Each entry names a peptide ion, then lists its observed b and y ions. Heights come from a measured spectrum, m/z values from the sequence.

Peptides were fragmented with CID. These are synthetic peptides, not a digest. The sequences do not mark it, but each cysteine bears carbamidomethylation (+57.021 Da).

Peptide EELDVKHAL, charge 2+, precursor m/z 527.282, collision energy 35
203.139,151 y2
259.092,169 b2
284.184,57 y5²⁺
340.198,251 y3
341.698,82 y6²⁺
372.177,33 b3
398.240,409 y7²⁺
426.217,26 b7²⁺
461.735,999 b8²⁺
462.761,161 y8²⁺
468.293,437 y4
487.203,70 b4
567.361,439 y5
586.272,62 b5
682.388,396 y6
714.367,9 b6
795.472,388 y7
851.426,20 b7
922.463,47 b8
924.515,7 y8

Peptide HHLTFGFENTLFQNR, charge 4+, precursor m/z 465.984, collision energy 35
175.119,10 y1
194.608,1 b3²⁺
209.114,6 y3²⁺
245.132,68 b4²⁺
275.125,14 b2
280.810,1 b7³⁺
282.648,210 y4²⁺
289.162,42 y2
318.666,15 b5²⁺
323.824,26 b8³⁺
339.190,67 y5²⁺
347.177,49 b6²⁺
361.838,4 b9³⁺
388.209,15 b3
389.714,65 y6²⁺
395.521,247 b10³⁺
417.220,146 y3
420.711,29 b7²⁺
433.216,879 b11³⁺
485.233,31 b8²⁺
489.257,17 b4
511.257,2 y8²⁺
542.254,60 b9²⁺
562.939,33 b14³⁺
564.289,999 y4
575.290,26 y14³⁺
584.791,140 y9²⁺
592.778,770 b10²⁺
613.302,13 y10²⁺
636.325,9 b5
649.320,144 b11²⁺
677.373,118 y5
693.347,3 b6
778.421,5 y6
786.883,1 b13²⁺
840.415,5 b7
892.464,2 y7
969.458,1 b8
1297.632,1 b11

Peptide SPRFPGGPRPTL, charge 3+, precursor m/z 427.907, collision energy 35
132.102,31 y1
171.100,2 b3²⁺
185.092,6 b2
233.150,5 y2
244.634,11 b4²⁺
292.182,155 y5²⁺
293.161,38 b5²⁺
320.692,69 y6²⁺
321.672,71 b6²⁺
330.202,29 y3
341.193,118 b3
349.203,4 y7²⁺
350.182,175 b7²⁺
397.730,61 y8²⁺
398.709,130 b8²⁺
471.264,10 y9²⁺
476.759,85 b9²⁺
486.303,15 y4
488.262,67 b4
525.286,15 b10²⁺
549.314,55 y10²⁺
575.809,999 b11²⁺
583.356,173 y5
585.314,16 b5
597.841,61 y11²⁺
640.378,61 y6
642.336,60 b6
697.399,53 y7
699.357,62 b7
794.452,2 y8
796.410,1 b8
941.520,1 y9

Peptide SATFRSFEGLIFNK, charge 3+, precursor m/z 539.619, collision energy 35
159.076,17 b2
204.616,1 y3²⁺
260.124,16 b3
261.156,62 y2
261.158,62 y4²⁺
282.150,3 b5²⁺
317.700,20 y5²⁺
325.666,3 b6²⁺
346.211,25 y6²⁺
399.201,30 b7²⁺
408.224,257 y3
410.732,24 y7²⁺
463.722,103 b8²⁺
484.266,18 y8²⁺
492.233,33 b9²⁺
521.308,392 y4
527.782,182 y9²⁺
548.775,47 b10²⁺
563.294,14 b5
605.317,158 b11²⁺
605.833,158 y10²⁺
634.392,46 y5
650.326,15 b6
678.851,10 b12²⁺
679.367,221 y11²⁺
691.414,215 y6
729.891,999 y12²⁺
735.872,15 b13²⁺
765.409,12 y13²⁺
797.394,16 b7
820.456,56 y7
926.437,16 b8
967.525,6 y8
983.458,15 b9
1054.557,1 y9
1096.542,19 b10
1209.626,1 b11
1210.658,1 y10

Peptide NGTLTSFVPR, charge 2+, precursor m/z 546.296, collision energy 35
172.072,56 b2
175.119,87 y1
272.172,999 y2
273.119,312 b3
303.174,10 y5²⁺
371.240,336 y3
386.203,174 b4
410.240,20 y7²⁺
460.764,121 y8²⁺
487.251,268 b5
489.274,152 y9²⁺
518.309,615 y4
574.283,86 b6
605.341,482 y5
706.388,887 y6
721.352,88 b7
819.472,684 y7
820.420,624 b8
917.473,22 b9
920.520,80 y8
977.541,12 y9

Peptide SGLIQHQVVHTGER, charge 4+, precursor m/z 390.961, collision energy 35
145.061,73 b2
175.119,11 y1
200.435,4 y5³⁺
231.619,15 y4²⁺
233.458,1 y6³⁺
258.145,109 b3
300.148,21 y5²⁺
304.162,8 y2
309.167,2 y8³⁺
318.677,11 b6²⁺
349.683,11 y6²⁺
354.853,169 y9³⁺
361.183,21 y3
367.205,19 b10³⁺
371.229,53 b4
397.539,20 y10³⁺
399.217,10 y7²⁺
400.888,5 b11³⁺
419.895,2 b12³⁺
432.240,8 b8²⁺
435.234,901 y11³⁺
462.231,40 y4
463.246,45 y8²⁺
472.928,999 y12³⁺
491.936,543 y13³⁺
499.287,4 b5
531.776,84 y9²⁺
550.304,12 b10²⁺
595.805,15 y10²⁺
599.290,16 y5
636.346,2 b6
652.347,7 y11²⁺
698.358,3 y6
708.889,2 y12²⁺
797.426,1 y7
863.473,1 b8
925.485,1 y8
962.542,1 b9

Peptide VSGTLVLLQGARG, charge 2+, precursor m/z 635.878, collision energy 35
187.108,5 b2
232.140,60 y2
244.129,2 b3
301.174,3 y6²⁺
303.178,41 y3
345.177,13 b4
360.199,350 y4
407.251,1 y8²⁺
458.261,109 b5
463.793,1 y9²⁺
488.258,304 y5
514.317,2 y10²⁺
542.827,15 y11²⁺
557.329,177 b6
586.343,15 y12²⁺
598.362,999 b12²⁺
601.342,318 y6
670.413,132 b7
714.426,364 y7
783.497,167 b8
813.494,288 y8
911.556,244 b9
926.578,78 y9
968.578,46 b10
1027.626,11 y10
1039.615,110 b11
1084.647,34 y11
1171.679,4 y12

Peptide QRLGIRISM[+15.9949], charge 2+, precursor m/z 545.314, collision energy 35
166.053,170 y1
228.140,47 b4²⁺
253.085,148 y2
285.167,149 b2
318.181,11 y5²⁺
362.732,240 b6²⁺
366.169,43 y3
398.251,118 b3
403.234,45 y7²⁺
419.275,87 b7²⁺
455.272,115 b4
462.791,999 b8²⁺
481.284,186 y8²⁺
522.270,243 y4
568.357,206 b5
635.354,96 y5
692.376,171 y6
724.458,35 b6
805.460,296 y7
837.542,6 b7
924.574,273 b8
961.561,15 y8

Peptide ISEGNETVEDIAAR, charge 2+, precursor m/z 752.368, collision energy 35
246.156,93 y2
317.193,248 y3
330.166,10 b3
387.187,19 b4
387.211,19 y7²⁺
430.277,225 y4
501.230,72 b5
502.256,9 y9²⁺
545.304,314 y5
559.278,13 y10²⁺
587.789,8 y11²⁺
630.273,136 b6
652.310,408 y12²⁺
674.347,899 y6
695.826,408 y13²⁺
731.321,54 b7
773.415,547 y7
830.389,132 b8
874.463,999 y8
959.432,69 b9
1003.505,321 y9
1074.459,131 b10
1117.548,165 y10
1174.570,315 y11
1187.543,101 b11
1258.580,62 b12
1303.612,81 y12
1329.617,48 b13
1390.645,16 y13

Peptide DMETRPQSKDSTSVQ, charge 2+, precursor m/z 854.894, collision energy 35
246.145,19 y2
247.075,20 b2
333.177,28 y3
376.117,58 b3
426.209,18 y8²⁺
434.225,26 y4
473.208,14 b8²⁺
477.165,53 b4
490.238,37 y9²⁺
521.257,70 y5
537.256,31 b9²⁺
538.765,19 y10²⁺
594.769,153 b10²⁺
633.266,989 b5
636.284,36 y6
638.285,73 b11²⁺
667.339,594 y12²⁺
688.809,125 b12²⁺
730.319,47 b6
731.860,221 y13²⁺
732.325,221 b13²⁺
764.378,363 y7
781.859,825 b14²⁺
797.380,999 y14²⁺
858.377,245 b7
945.409,332 b8
979.469,5 y9
1073.504,402 b9
1076.522,302 y10
1188.531,596 b10
1232.623,45 y11
1275.563,104 b11
1333.671,22 y12
1376.611,111 b12
1462.713,20 y13
1463.643,73 b13
1562.712,71 b14

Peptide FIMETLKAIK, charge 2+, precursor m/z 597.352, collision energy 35
260.197,31 y2
261.160,246 b2
331.234,84 y3
337.234,7 y6²⁺
392.200,31 b3
401.755,9 y7²⁺
432.238,8 b7²⁺
459.329,80 y4
467.276,465 y8²⁺
467.757,121 b8²⁺
521.243,43 b4
523.818,154 y9²⁺
524.299,154 b9²⁺
572.413,111 y5
622.291,18 b5
673.461,221 y6
735.375,60 b6
802.503,282 y7
863.470,31 b7
933.544,999 y8
934.507,554 b8
1046.628,26 y9
1047.591,186 b9